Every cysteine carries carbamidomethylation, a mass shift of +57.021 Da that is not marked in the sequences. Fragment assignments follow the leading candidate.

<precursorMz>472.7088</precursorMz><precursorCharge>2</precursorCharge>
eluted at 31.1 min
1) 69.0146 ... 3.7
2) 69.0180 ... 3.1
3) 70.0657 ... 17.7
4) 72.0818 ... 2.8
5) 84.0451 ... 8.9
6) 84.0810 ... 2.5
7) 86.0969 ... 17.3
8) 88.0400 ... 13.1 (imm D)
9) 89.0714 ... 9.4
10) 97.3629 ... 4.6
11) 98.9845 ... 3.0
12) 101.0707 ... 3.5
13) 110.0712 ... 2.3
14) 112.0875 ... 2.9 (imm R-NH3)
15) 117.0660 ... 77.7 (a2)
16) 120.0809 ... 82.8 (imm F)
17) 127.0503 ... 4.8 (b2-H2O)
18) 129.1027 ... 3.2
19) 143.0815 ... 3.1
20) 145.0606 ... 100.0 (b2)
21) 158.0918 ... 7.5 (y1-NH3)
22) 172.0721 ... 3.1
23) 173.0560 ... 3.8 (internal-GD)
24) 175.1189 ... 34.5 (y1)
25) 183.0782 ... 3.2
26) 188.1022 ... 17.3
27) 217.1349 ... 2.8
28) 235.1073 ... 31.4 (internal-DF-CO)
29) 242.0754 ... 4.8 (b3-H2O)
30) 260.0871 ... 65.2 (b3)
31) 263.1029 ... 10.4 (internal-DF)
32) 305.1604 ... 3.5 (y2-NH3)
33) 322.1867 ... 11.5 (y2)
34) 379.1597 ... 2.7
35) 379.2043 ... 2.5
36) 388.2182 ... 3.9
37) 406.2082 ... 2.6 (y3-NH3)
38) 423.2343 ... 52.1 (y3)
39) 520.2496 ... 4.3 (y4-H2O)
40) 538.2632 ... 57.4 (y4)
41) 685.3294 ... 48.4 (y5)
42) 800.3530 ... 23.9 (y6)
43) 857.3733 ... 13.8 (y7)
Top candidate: SGDFDTFR, probability 99%
Chemical formula: C41H57N11O15
Theoretical neutral mass: 943.4036 Da
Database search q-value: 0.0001
Source protein: Transcription termination/antitermination protein NusA (nusA, P0AFF8)

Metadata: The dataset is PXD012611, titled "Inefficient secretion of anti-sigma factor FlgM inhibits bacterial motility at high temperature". The sample originates from Escherichia coli. Recorded for this sample: run type: fraction series; material: cells; pool: peptides of all growth temperatures (37°C and 42°C); extract: high pH reversed-phase peptide fraction. Digestion: trypsin. Analysis was carried out on Q Exactive.